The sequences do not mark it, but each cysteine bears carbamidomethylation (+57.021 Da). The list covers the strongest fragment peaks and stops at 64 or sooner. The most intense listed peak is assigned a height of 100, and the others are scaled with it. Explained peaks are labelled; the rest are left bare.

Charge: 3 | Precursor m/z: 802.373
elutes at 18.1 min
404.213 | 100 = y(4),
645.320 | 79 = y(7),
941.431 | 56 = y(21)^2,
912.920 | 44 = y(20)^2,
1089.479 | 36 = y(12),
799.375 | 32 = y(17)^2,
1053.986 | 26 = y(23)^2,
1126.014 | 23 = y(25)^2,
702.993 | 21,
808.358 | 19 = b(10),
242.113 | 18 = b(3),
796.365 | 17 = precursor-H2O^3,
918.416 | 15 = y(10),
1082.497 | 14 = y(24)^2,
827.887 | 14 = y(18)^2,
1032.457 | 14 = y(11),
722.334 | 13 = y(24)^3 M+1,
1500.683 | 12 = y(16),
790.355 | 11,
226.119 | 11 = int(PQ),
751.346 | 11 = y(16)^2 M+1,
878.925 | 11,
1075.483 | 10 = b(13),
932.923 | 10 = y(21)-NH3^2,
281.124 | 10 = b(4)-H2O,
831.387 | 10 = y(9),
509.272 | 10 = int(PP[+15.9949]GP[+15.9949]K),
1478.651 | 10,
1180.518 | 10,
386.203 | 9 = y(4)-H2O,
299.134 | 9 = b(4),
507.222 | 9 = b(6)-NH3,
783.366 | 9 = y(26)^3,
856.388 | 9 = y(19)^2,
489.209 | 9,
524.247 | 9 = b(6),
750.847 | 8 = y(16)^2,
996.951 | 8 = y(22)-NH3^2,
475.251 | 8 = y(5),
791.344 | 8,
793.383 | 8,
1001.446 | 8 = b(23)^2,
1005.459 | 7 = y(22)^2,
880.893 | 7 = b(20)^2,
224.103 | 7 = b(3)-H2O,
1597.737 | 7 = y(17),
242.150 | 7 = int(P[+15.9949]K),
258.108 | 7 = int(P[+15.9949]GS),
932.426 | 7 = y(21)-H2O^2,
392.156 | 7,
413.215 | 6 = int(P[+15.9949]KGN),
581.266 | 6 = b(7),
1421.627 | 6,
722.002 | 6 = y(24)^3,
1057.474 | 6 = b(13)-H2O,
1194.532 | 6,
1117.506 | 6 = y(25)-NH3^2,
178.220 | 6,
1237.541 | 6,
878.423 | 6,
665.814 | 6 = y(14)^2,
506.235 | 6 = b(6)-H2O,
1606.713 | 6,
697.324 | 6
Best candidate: GPSGPQGP[+15.9949]GGPP[+15.9949]GP[+15.9949]KGNSGEP[+15.9949]GAP[+15.9949]GSK 0.75
Observed mass: 2404.097 Da

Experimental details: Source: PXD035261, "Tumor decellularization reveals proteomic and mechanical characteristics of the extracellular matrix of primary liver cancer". This sample is of Homo sapiens origin. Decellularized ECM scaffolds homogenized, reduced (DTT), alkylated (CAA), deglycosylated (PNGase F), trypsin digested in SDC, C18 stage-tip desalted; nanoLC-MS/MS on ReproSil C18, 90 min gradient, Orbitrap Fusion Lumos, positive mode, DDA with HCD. Cleaved with trypsin. Spectra were recorded on Orbitrap Fusion Lumos using HCD fragmentation.